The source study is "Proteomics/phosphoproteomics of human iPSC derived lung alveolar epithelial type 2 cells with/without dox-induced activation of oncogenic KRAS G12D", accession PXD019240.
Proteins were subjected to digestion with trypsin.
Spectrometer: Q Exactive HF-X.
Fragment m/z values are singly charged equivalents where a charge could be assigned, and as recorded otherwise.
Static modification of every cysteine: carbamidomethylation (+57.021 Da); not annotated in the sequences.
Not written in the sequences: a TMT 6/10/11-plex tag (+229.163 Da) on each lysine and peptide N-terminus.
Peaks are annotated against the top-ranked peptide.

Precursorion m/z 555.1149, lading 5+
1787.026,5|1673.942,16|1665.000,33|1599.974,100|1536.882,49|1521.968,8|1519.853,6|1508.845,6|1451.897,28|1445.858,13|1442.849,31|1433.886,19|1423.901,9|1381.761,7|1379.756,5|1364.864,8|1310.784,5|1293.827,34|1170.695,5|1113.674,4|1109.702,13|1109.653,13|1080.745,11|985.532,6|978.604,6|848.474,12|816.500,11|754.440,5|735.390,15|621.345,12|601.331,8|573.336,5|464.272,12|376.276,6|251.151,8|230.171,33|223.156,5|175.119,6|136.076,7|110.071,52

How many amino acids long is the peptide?
The peptide has 16 residues.

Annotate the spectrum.
imm(H): 110.071
imm(Y): 136.076
intact tag: 230.171
y1: 376.276
b3: 621.345
b4: 735.390
b5: 848.474
b6: 985.532
y6: 1310.784
y8-NH3: 1519.853
y8: 1536.882
y9: 1673.942
y10: 1787.026

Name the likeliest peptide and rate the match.
YLDNIHLHPEEEKYRK - 0.99

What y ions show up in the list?
y1, y6, y8, y9 and y10.

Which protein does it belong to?
UBX domain-containing protein 6 (UBXN6, Q9BZV1), residues 181 to 196.

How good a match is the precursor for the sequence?
With a calculated m/z of 555.1148, the error comes to +0.2 ppm.

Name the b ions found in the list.
b3, b4, b5 and b6.